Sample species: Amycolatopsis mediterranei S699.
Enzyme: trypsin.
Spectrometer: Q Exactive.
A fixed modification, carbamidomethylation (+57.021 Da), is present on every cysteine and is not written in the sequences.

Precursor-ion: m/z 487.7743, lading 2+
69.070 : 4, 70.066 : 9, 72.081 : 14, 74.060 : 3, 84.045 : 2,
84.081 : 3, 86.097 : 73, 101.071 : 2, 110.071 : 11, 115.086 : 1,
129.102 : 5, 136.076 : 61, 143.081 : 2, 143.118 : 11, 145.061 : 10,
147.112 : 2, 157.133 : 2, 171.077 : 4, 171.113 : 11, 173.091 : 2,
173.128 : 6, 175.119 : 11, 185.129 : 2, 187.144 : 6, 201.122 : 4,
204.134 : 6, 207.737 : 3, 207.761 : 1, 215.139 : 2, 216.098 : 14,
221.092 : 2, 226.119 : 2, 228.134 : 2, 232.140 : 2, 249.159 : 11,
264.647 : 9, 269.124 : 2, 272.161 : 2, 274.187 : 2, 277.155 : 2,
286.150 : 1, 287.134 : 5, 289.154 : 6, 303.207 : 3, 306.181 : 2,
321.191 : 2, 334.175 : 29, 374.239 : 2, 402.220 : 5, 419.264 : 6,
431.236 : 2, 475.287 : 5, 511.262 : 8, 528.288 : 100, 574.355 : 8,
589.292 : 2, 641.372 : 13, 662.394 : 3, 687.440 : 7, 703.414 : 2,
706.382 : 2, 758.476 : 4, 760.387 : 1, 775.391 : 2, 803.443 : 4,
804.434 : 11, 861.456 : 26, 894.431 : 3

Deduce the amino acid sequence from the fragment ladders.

The precursor sits at m/z 487.7743 with charge 2+, so the neutral mass is 973.534 Da.

Reading the y ions from the C-terminus, with water plus a proton (19.018) as the start:
y1 175.119: +156.101 = R
y3 431.236: +256.117 = perhaps Q + Q
y4 528.288: +97.052 = P
y5 641.372: +113.084 = L/I
y6 804.434: +163.062 = Y
y7 861.456: +57.022 = G
From: last y ion; to: whole peptide (MH+); difference: 113.09 = L/I

From a start of one proton (1.007), the b ions read from the N-terminal end:
b2 171.113: +170.106 = perhaps A + V, or G + L/I (order unknown)
b3 334.175: +163.062 = Y

Combined: LGYLP(256.117 Da)R. These steps give only the mass of each gap. L is written for L/I.

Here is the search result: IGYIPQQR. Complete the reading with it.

256.117: QQ, 256.117 by calculation
Total: 973.535 Da calculated, 973.534 Da from the precursor.

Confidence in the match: 0.99
Explained peaks: 70.07 = immonium P, 84.05 = immonium Q-NH3, 86.10 = immonium L/I, 101.07 = immonium Q, 136.08 = immonium Y, 143.12 = a2, 171.11 = b2, 175.12 = y1, 221.09 = internal GY, 226.12 = internal PQ, 249.16 = internal YI-CO, 264.65 = y4²⁺, 277.16 = internal YI, 286.15 = y2-NH3, 306.18 = a3, 321.19 = y5²⁺, 334.18 = b3, 431.24 = y3, 511.26 = y4-NH3, 528.29 = y4, 641.37 = y5, 804.43 = y6, 861.46 = y7
Another precursor seems to contribute: SGAALVTAVGK/2 at m/z 487.29, with 145.06 = b2, 147.11 = y1, 204.13 = y2, 216.10 = b3, 287.13 = b4, 374.24 = y4, 475.29 = y5, 574.36 = y6, 687.44 = y7, 758.48 = y8